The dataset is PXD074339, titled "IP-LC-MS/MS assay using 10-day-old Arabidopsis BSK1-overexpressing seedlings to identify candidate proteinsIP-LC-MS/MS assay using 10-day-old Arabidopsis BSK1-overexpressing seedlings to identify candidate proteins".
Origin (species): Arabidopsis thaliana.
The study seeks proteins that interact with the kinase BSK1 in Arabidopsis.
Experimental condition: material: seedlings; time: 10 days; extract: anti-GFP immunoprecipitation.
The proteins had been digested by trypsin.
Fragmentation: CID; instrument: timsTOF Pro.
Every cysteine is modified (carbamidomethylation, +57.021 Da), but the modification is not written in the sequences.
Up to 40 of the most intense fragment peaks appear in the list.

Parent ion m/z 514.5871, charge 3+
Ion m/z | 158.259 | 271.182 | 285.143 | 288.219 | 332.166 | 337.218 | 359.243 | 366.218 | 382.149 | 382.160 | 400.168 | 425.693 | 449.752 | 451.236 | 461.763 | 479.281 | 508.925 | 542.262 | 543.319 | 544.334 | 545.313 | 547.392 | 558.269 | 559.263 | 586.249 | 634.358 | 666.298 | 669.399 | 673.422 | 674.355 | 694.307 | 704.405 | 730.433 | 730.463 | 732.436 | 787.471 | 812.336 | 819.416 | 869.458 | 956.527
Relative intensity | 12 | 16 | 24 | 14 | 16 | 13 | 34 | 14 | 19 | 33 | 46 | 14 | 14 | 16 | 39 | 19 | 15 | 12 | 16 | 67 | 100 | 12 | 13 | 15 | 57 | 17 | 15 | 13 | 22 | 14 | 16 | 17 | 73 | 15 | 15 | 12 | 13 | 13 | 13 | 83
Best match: HFDWPEGKADALR (90%)
Formula: C70H100N20O20 | Calculated mass: 1540.7423 Da | Error: -1.8 ppm | Cleavages seen: 7 of 12 | Observed mass: 1540.739 Da
Ions assigned: 271.182 [y2-NH3], 285.143 [b2], 359.243 [y3], 382.149 [b3-H2O], 400.168 [b3], 508.925 [parent-NH3+++], 545.313 [y5], 586.249 [b4], 673.422 [y6], 730.433 [y7], 812.336 [b6], 956.527 [y9]